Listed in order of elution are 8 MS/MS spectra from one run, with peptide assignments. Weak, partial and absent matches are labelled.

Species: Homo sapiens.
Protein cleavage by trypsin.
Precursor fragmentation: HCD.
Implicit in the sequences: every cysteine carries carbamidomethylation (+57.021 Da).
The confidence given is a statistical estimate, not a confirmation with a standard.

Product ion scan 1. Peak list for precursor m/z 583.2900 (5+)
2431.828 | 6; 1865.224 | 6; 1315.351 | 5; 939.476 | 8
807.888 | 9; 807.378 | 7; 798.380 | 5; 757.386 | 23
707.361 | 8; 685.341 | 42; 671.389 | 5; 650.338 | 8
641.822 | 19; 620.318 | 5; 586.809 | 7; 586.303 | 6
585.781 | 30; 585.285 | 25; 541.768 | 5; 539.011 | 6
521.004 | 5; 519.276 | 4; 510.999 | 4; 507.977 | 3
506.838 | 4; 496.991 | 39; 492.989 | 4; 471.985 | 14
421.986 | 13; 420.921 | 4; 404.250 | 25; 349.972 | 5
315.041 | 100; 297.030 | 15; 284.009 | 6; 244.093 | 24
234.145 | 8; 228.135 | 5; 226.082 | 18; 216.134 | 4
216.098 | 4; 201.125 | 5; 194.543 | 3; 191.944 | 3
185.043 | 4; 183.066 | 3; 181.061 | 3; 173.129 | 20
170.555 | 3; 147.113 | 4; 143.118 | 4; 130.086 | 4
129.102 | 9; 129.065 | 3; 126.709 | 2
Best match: VADRTKSENGLQNESLSSTHHTDGLSK via the M+1 peak [strong, 90%]
Formula: C118H195N39O47 | Protein's organism: Homo sapiens | Order not fixed by the main ion series: V1-K6, S7-L11, S18-H20, G24-L25
Peak assignments:
mz,ion
685.341,y13(2+)
404.250,y4
585.285,y11(2+)
757.386,y7
641.822,y12(2+)
129.102,y1-H2O
650.338,b12(2+)
234.145,y2
707.361,b13(2+)
586.809,b11(2+) isotope
586.303,b11(2+)
541.768,y10(2+)
671.389,b6
798.380,b22(3+)
620.318,y6
143.118,a2
519.276,y5
147.113,y1
130.086,y1-NH3
216.134,y2-H2O

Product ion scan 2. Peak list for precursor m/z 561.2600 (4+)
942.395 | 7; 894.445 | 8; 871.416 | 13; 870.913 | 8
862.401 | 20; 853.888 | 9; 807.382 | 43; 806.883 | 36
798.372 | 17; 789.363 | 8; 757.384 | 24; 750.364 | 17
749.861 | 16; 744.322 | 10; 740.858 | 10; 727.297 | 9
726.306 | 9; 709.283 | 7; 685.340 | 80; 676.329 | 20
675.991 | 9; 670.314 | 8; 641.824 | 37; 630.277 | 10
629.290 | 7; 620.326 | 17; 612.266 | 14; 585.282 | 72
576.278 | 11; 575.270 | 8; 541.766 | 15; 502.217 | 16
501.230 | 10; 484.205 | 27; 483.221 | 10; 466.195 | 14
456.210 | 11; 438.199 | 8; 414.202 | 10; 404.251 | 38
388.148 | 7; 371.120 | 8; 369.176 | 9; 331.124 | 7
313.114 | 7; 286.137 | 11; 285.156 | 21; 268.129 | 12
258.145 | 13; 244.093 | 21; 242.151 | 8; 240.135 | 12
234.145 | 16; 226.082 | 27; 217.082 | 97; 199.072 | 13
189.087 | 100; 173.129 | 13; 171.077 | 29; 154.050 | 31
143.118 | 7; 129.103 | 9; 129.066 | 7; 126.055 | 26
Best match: SENGLQN[Deamidated]ESLSSTHHTDGLSK [weak, 55%] or SENGLQ[Deamidated]NESLSSTHHTDGLSK [very weak, 35%]
Protein's organism: Homo sapiens
Peak assignments under the best match:
mz,ion
189.087,a2
217.082,b2
685.340,y13(2+)
585.282,y11(2+)
807.382,y15(2+)
404.251,y4
641.824,y12(2+)
226.082,EN-H2O internal
484.205,b5-NH3
757.384,y7
285.156,NGL internal
244.093,EN internal
862.401,y16-H2O(2+)
676.329,y13-H2O(2+)
750.364,y14(2+) isotope
798.372,y15-H2O(2+)
620.326,y6
234.145,y2
749.861,y14(2+)
541.766,y10(2+)
612.266,b6-NH3
199.072,b2-H2O
258.145,GLS internal
240.135,GLS-H2O internal
576.278,y11-H2O(2+)
414.202,ENGL internal
501.230,b5
740.858,y14-H2O(2+)
483.221,b5-H2O
744.322,b7
727.297,b7-NH3
675.991,y19(3+)
726.306,b7-H2O
129.103,y1-H2O
242.151,LQ internal
894.445,y8
371.120,b4-NH3
331.124,b3
313.114,b3-H2O
629.290,b6
388.148,b4

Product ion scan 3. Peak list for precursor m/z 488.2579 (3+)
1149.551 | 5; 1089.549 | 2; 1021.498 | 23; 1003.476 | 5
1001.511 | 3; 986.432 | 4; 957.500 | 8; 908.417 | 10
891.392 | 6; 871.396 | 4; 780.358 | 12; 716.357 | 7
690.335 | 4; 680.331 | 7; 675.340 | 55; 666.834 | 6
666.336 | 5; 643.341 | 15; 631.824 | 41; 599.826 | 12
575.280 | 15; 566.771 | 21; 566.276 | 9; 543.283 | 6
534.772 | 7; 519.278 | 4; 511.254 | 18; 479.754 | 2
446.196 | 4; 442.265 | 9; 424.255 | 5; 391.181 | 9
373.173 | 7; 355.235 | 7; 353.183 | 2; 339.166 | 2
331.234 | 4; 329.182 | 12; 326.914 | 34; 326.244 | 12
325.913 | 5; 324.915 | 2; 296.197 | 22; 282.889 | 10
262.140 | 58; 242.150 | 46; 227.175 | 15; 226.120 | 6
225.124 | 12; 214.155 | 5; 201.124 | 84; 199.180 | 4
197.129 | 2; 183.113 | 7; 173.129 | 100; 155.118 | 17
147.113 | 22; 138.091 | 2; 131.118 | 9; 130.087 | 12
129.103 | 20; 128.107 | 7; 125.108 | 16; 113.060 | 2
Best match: LSIQLQM[Oxidation]NKEDK [very strong, 99%]
Formula: C61H107N17O22S | Protein's organism: Homo sapiens | Order not fixed by the main ion series: M7-N8
Peak assignments:
mz,ion
173.129,a2
201.124,b2
262.140,y2
675.340,y11(2+)
242.150,IQ internal
631.824,y10(2+)
1021.498,y8
147.113,y1
296.197,b3-H2O
566.771,y9-NH3(2+)
129.103,y1-H2O
511.254,y8(2+)
575.280,y9(2+)
643.341,y11-CH4SO(2+)
329.182,SIQ internal
780.358,y6
130.087,y1-NH3
599.826,y10-CH4SO(2+)
908.417,y7
566.276,y9-H2O(2+)
391.181,y3
442.265,b4
957.500,y8-CH4SO
355.235,IQL internal
716.357,y6-CH4SO
183.113,b2-H2O
373.173,y3-H2O
666.834,y11-NH3(2+)
891.392,y7-NH3
543.283,y9-CH4SO(2+)
666.336,y11-H2O(2+)
214.155,IQ-CO internal
424.255,b4-H2O
1149.551,y9
519.278,y4
446.196,y7-NH3(2+)

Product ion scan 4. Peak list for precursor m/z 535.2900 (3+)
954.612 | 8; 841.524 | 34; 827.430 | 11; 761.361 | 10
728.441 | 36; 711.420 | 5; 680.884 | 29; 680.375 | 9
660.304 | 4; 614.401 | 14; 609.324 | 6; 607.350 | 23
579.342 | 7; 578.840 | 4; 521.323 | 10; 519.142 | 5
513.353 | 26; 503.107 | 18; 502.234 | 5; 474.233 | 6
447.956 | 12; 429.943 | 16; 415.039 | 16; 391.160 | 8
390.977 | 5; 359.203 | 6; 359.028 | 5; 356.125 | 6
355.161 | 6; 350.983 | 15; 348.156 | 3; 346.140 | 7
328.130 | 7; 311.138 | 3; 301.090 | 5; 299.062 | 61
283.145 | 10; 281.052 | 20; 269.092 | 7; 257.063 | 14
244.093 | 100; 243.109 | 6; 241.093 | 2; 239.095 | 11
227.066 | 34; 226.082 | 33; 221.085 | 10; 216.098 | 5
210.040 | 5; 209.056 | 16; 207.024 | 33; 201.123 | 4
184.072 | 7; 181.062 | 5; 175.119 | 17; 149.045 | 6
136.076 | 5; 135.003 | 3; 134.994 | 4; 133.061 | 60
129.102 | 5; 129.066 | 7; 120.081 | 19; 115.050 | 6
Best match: DQFGN[Deamidated]SIINTPLKR [strong, 90%]
Formula: C70H114N20O23 | Protein's organism: Homo sapiens | Order not fixed by the main ion series: D1-Q2, P11-K13
Peak assignments:
mz,ion
244.093,b2
728.441,y6
227.066,b2-NH3
841.524,y7
226.082,b2-H2O
680.884,y12(2+)
513.353,y4
607.350,y11(2+)
120.081,imm F
175.119,y1
614.401,y5
521.323,y9(2+)
391.160,b3
954.612,y8
216.098,a2
711.420,y6-NH3
578.840,y10(2+)
201.123,SI internal

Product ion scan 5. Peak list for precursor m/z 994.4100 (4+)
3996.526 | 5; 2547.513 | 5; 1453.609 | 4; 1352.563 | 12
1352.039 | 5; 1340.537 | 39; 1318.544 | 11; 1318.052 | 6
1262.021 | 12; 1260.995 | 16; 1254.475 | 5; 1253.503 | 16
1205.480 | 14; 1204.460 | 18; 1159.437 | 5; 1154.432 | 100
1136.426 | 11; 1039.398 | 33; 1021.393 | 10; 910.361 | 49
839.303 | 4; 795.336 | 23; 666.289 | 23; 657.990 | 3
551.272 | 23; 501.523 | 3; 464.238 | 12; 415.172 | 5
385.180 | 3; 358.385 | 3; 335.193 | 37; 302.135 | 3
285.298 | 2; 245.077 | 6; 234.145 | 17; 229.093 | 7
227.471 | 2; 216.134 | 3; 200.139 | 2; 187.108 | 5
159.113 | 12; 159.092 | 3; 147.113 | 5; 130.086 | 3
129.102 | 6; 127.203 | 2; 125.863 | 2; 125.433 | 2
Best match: NNWSFDHEEESEGDTDKDGTNLLSVDEDEDSETSK via the M+1 peak [strong, 90%]
Formula: C161H237N43O75 | Protein's organism: Homo sapiens | Order not fixed by the main ion series: S4-E9, E10-N21
Peak assignments:
mz,ion
1154.432,y10
910.361,y8
1340.537,y12
335.193,y3
1039.398,y9
666.289,y6
795.336,y7
551.272,y5
1204.460,b21(2+)
234.145,y2
1260.995,b22(2+)
1253.503,y11
159.113,SV-CO internal
464.238,y4
1352.563,b24-NH3(2+)
1136.426,y10-H2O
1021.393,y9-H2O
229.093,b2
245.077,DE internal
129.102,y1-H2O
187.108,SV internal
147.113,y1
415.172,b3
1159.437,b9
1453.609,y13
302.135,SVD internal
216.134,y2-H2O
159.092,y3-H2O(2+)
130.086,y1-NH3

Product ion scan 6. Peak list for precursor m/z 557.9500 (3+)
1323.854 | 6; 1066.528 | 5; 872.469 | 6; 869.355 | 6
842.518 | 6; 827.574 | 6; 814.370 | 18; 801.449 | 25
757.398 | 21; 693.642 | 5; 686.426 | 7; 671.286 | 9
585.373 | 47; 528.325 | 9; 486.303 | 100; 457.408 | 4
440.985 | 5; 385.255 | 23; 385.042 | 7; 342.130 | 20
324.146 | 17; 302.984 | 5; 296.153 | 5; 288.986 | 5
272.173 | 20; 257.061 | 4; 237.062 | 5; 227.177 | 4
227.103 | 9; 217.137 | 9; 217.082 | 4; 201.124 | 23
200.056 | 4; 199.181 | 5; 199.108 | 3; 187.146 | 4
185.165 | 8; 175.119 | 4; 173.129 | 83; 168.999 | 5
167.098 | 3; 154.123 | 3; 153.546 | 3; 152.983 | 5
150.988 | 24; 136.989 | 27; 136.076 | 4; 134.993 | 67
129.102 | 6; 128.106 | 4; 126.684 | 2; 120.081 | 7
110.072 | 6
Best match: SIPEDSELN[Deamidated]TVTLPR [strong, 90%]
Formula: C71H118N18O28 | Protein's organism: Homo sapiens | Order not fixed by the main ion series: S1-I2, P3-L8
Peak assignments:
mz,ion
486.303,y4
173.129,a2
585.373,y5
801.449,y7
385.255,y3
201.124,b2
342.130,PED internal
272.173,y2
671.286,PEDSEL internal
227.103,PE internal
686.426,y6
175.119,y1
217.082,SE internal
199.108,PE-CO internal

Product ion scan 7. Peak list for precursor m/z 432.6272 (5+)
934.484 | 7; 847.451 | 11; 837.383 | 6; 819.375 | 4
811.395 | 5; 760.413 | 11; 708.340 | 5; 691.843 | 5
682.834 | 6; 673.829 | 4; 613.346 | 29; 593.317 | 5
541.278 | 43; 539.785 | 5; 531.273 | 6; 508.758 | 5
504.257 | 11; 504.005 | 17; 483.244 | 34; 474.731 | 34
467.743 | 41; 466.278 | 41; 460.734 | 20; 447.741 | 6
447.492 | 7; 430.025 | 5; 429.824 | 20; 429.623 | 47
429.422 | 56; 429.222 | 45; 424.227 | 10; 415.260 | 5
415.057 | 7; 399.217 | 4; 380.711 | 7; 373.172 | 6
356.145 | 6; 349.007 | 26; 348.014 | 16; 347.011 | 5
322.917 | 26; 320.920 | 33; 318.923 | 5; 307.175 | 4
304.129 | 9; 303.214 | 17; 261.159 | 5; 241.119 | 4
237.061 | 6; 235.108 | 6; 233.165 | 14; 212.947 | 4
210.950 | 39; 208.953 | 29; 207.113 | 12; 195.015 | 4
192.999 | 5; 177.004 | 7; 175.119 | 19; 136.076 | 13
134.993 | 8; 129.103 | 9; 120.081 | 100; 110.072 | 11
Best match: KEDADRIHIFSSFFYKR [very strong, 99%]
Formula: C100H147N27O27 | Protein's organism: Homo sapiens | Order not fixed by the main ion series: K1-D3, A4-H8
Peak assignments:
mz,ion
120.081,imm F
429.422,parent-NH3(5+) isotope
429.623,parent-NH3(5+) 2nd isotope
429.222,parent-NH3(5+)
541.278,y8(2+)
466.278,y3
467.743,y7(2+)
474.731,b8-NH3(2+)
483.244,b8(2+)
613.346,y4
429.824,parent-NH3(5+) 3rd isotope
175.119,y1
303.214,y2
233.165,IF-CO internal
136.076,imm Y
207.113,FS-CO internal
847.451,y6
110.072,imm H
760.413,y5
424.227,y6(2+)
380.711,y5(2+)
934.484,y7
356.145,b3-NH3
531.273,b9-NH3(2+)
235.108,FS internal
373.172,b3
539.785,b9(2+)
811.395,b7-NH3
691.843,b12-NH3(2+)
261.159,IF internal
307.175,y4(2+)
241.119,b2-NH3

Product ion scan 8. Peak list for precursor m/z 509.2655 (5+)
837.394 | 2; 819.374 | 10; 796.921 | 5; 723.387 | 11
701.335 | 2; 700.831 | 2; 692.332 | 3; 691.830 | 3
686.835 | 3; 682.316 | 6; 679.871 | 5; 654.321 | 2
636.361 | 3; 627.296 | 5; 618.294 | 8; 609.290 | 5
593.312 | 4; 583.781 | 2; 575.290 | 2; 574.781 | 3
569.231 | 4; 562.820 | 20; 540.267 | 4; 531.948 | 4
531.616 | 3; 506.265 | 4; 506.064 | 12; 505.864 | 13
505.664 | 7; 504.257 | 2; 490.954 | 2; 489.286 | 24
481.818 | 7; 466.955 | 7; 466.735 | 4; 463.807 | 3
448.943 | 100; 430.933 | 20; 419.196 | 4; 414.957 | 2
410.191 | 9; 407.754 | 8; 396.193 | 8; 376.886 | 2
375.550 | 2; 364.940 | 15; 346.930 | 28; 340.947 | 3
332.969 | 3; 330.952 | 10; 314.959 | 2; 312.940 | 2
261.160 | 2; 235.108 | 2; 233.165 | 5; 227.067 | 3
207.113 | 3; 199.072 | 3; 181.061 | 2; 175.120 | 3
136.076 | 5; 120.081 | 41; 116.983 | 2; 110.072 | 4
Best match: EDADRIHIFSSFFYKRLNQR [strong, 90%]
Formula: C115H172N34O32 | Protein's organism: Homo sapiens | Order not fixed by the main ion series: E1-H7, K15-Q19
Peak assignments:
mz,ion
120.081,imm F
489.286,y7(2+)
562.820,y8(2+)
505.864,parent-NH3(5+)
506.064,parent-NH3(5+) isotope
723.387,y11(2+)
819.374,b7-H2O
410.191,b7-H2O(2+)
407.754,y6(2+)
505.664,parent-H2O(5+)
682.316,b6-H2O
796.921,y12(2+)
233.165,IF-CO internal
627.296,b11-H2O(2+)
136.076,imm Y
679.871,y10(2+)
569.231,b5-H2O
419.196,b7(2+)
506.265,parent-NH3(5+) 2nd isotope
531.948,y12(3+) isotope
466.735,b8-H2O(2+)
540.267,b9-H2O(2+)
110.072,imm H
227.067,b2-H2O
636.361,y9(2+)
531.616,y12(3+)
207.113,FS-CO internal
175.120,y1
583.781,b10-H2O(2+)
701.335,b12-H2O(2+) isotope
261.160,IF internal
837.394,b7
375.550,y8(3+)
700.831,b12-H2O(2+)
235.108,FS internal